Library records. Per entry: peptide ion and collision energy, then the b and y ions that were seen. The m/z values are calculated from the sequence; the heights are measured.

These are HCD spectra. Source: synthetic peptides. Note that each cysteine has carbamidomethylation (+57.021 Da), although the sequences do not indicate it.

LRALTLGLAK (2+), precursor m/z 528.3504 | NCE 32
147.1128[647] y1
218.1499[709] y2
270.1924[68] b2
331.2340[70] y3
334.7263[9] b6(2+)
341.2296[22] b3
363.2371[88] b7(2+)
388.2554[124] y4
419.7791[38] b8(2+)
454.3136[39] b4
471.8084[31] y9(2+)
501.3395[56] y5
555.3613[83] b5
602.3872[50] y6
668.4454[122] b6
715.4713[23] y7
725.4669[1000] b7
786.5084[134] y8
838.5509[891] b8
909.5880[717] b9

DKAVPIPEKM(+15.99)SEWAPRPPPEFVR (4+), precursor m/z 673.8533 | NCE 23
175.1190[24] y1
244.1292[160] b2
315.1663[75] b3
414.2347[322] b4
511.2875[16] b5
547.8089[18] y9(2+)
563.3022[19] b10(2+)
572.2839[24] y14(3+)
583.3275[21] y10(2+)
606.8183[26] b11(2+)
614.9822[32] y15(3+)
617.9856[26] b16(3+)
624.3715[69] b6
647.3511[16] y5
671.3396[72] b12(2+)
676.3671[104] y11(2+)
690.3473[436] y17(3+)
760.3929[1000] y19(3+)
784.4044[70] y13(2+)
793.4157[238] y20(3+)
799.8978[22] b14(2+)
817.0947[554] y21(3+)
850.4669[29] b8
857.9221[63] y14(2+)
1035.0173[53] y17(2+)

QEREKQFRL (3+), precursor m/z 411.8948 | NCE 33
132.1019[52] y1
288.2030[119] y2
336.1772[176] b5(2+)
414.2096[79] b3
435.2714[1000] y3
488.7880[157] y7(2+)
543.2521[433] b4
551.7913[39] b8(2+)
553.3093[425] y8(2+)
563.3300[899] y4
671.3471[130] b5
691.4250[91] y5
820.4676[33] y6

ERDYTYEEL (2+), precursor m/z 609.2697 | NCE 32
132.1019[510] y1
553.2504[115] y4
665.2889[396] b5
828.3522[576] b6
957.3948[1000] b7
1086.4375[425] b8

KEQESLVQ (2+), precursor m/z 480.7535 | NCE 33
147.0764[1000] y1
246.1448[130] y2
258.1448[26] b2
301.6426[10] b5(2+)
386.2034[25] b3
515.2460[29] b4
602.2780[58] b5
715.3621[197] b6
814.4305[129] b7

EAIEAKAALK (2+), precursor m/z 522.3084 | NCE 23
147.1128[304] y1
201.0870[420] b2
260.1969[87] y2
314.1711[208] b3
331.2340[47] y3
365.7265[57] y7(2+)
402.2711[120] y4
422.2686[954] y8(2+)
443.2137[91] b4
457.7871[372] y9(2+)
514.2507[80] b5
530.3661[188] y5
601.4032[498] y6
642.3457[38] b6
730.4457[1000] y7
784.4199[98] b8
843.5298[429] y8
897.5040[206] b9

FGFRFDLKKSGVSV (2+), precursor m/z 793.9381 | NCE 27
205.1183[52] y2
448.2402[43] y5
508.2667[30] b4
570.3217[125] b9(2+)
576.3351[122] y6
613.8376[131] b10(2+)
618.3589[26] y11(2+)
642.3484[109] b11(2+)
691.8826[1000] b12(2+)
691.8932[1000] y12(2+)
704.4301[31] y7
735.3986[347] b13(2+)
770.3621[197] b6
817.5142[94] y8
883.4461[69] b7
1011.5411[184] b8
1139.6360[159] b9

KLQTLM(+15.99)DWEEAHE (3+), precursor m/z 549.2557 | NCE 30
148.0604[165] y1
236.1499[10] b4(2+)
242.1863[75] b2
285.1194[458] y2
292.6920[66] b5(2+)
307.6245[9] y5(2+)
356.1565[281] y3
366.2097[88] b6(2+)
370.2449[234] b3
400.6641[52] y6(2+)
423.7231[20] b7(2+)
458.1776[20] y7(2+)
471.2926[284] b4
485.1991[455] y4
516.7628[55] b8(2+)
531.6953[137] y8(2+)
581.2841[29] b9(2+)
584.3766[526] b5
588.2373[45] y9(2+)
614.2416[1000] y5
638.7612[16] y10(2+)
731.4120[115] b6
800.3210[221] y6
846.4390[484] b7
915.3479[298] y7
1032.5183[61] b8
1062.3833[62] y8